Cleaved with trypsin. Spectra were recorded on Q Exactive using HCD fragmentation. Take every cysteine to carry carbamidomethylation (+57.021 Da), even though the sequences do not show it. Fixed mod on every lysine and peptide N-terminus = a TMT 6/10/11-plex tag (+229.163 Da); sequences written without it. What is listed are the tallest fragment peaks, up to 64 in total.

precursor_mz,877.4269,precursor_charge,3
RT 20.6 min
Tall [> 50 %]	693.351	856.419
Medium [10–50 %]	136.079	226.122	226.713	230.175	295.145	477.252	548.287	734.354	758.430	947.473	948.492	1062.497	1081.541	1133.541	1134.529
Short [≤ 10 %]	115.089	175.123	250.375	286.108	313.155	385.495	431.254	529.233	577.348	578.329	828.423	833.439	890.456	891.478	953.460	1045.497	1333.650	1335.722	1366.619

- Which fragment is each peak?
  136.08 is Y immonium | 175.12 is y1 | 226.12 is PQ internal | 230.18 is cleaved tag | 295.15 is PQS-H2O internal | 313.16 is PQS internal | 431.25 is b2 | 477.25 is y5 | 529.23 is PQSES internal | 548.29 is y6 | 578.33 is b3 | 693.35 is b4 | 734.35 is y8 | 828.42 is a5 | 833.44 is y9 | 856.42 is b5 | 890.46 is y10 | 947.47 is y11 | 948.49 is y11 M+1 | 953.46 is b6 | 1045.50 is y12-NH3 | 1062.50 is y12 | 1081.54 is b7 | 1133.54 is y13 | 1134.53 is y13 M+1 | 1333.65 is y15 | 1366.62 is b10-H2O

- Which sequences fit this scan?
  SNFDYPQSESLAN[Deamidated]GGVGEAGGTSR - 0.99